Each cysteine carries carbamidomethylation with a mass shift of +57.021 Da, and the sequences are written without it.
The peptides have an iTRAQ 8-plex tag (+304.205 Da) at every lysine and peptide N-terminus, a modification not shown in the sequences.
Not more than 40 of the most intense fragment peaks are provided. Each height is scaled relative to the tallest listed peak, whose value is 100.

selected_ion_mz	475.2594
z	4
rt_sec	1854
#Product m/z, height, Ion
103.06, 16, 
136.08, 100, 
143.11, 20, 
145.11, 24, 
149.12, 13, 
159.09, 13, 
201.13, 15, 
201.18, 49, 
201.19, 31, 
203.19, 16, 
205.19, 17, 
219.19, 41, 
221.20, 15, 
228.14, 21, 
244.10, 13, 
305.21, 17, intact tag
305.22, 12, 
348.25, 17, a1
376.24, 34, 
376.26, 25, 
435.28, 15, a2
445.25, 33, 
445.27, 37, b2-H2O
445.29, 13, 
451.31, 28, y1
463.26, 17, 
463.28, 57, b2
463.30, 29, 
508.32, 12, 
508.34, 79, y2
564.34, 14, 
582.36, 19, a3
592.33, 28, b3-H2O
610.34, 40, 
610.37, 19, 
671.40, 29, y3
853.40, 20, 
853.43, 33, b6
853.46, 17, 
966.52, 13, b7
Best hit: ASFAGDLNFYGK - firm
Modified residues: only the fixed ones
Chemical formula: C74[13C]14H132N20[15N]2O24
Calculated mass: 1897.0195 Da
Backbone bonds with an ion: 6 of 11
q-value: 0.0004

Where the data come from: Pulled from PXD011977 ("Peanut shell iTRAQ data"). Organism: Arachis hypogaea. Conditions of this sample: run type: fraction series; material: shell; extract: high-pH reversed-phase peptide fraction; itraq channels: mixed treatment conditions. Cleavage enzyme: trypsin. The mass spectrometer was TripleTOF 5600.